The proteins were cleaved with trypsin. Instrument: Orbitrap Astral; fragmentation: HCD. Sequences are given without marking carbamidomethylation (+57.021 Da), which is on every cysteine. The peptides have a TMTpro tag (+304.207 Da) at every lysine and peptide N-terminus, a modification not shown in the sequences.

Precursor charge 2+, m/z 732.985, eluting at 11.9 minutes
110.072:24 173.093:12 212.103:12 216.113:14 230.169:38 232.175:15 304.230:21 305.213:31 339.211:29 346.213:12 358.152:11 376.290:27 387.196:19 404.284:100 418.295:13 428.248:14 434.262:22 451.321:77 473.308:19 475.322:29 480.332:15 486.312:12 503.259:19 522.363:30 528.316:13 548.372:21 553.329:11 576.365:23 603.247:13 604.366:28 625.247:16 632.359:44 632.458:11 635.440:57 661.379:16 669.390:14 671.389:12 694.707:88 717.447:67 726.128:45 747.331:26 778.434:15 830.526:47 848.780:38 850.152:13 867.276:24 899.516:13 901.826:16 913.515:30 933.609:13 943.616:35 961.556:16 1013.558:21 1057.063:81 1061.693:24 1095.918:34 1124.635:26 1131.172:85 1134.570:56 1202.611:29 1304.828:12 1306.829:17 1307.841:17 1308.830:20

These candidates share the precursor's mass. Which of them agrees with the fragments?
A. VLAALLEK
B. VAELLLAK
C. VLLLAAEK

VAELLLAK, listed as B.

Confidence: high, 99%
Annotated peaks: 404.284 = b1, 451.321 = y1, 717.447 = b4, 635.440 = y3, 830.526 = b5, 943.616 = b6, 305.213 = cleaved tag, 522.363 = y2, 475.322 = b2, 604.366 = b3, 376.290 = a1, 1061.693 = y7, 576.365 = a3